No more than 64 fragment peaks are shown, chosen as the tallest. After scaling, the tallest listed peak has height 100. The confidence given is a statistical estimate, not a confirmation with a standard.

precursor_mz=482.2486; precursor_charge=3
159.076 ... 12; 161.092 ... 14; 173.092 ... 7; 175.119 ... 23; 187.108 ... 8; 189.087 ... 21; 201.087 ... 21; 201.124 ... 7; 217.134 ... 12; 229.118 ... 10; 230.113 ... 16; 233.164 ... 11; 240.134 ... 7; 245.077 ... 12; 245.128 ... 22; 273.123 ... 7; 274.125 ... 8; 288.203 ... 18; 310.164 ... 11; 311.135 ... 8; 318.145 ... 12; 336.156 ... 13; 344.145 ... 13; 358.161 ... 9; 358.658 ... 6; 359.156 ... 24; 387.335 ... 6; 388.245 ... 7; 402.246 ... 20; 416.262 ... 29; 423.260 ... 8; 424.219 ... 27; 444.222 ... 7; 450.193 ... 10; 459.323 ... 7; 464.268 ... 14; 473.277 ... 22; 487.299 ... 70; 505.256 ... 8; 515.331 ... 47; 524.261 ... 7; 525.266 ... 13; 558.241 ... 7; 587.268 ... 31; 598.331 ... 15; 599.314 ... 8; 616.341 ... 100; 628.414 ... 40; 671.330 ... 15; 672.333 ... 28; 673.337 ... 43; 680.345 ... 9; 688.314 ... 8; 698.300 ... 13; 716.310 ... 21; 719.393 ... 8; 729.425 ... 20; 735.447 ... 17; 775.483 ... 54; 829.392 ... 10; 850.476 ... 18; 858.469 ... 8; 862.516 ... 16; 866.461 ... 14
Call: SAAELDELEAQIR
Confidence: confident, 99%
Elemental formula: C60H101N17O24 | Precursor error: +2.4 ppm | Intensity explained: 38% | Cleavages seen: 10 of 12 | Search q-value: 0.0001 | Protein match: Splicing factor Cactin (TGME49_244380, S8GPP8) | Protein's organism: Toxoplasma gondii | Neutral mass: 1443.724 Da | Order not shown by the fragments: S1-A2, L5-D6
Fragment assignments: 159.076 (b2), 175.119 (y1), 230.113 (b3), 288.203 (y2), 358.161 (internal ELD), 359.156 (b4), 416.262 (y3), 487.299 (y4), 587.268 (b6), 598.331 (y5-H2O), 599.314 (y5-NH3), 616.341 (y5), 688.314 (a7), 698.300 (b7-H2O), 716.310 (b7), 729.425 (y6), 829.392 (b8), 858.469 (y7)

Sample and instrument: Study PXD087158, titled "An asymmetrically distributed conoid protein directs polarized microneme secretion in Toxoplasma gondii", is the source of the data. Organism(s): Toxoplasma gondii ME49. The digestion used trypsin.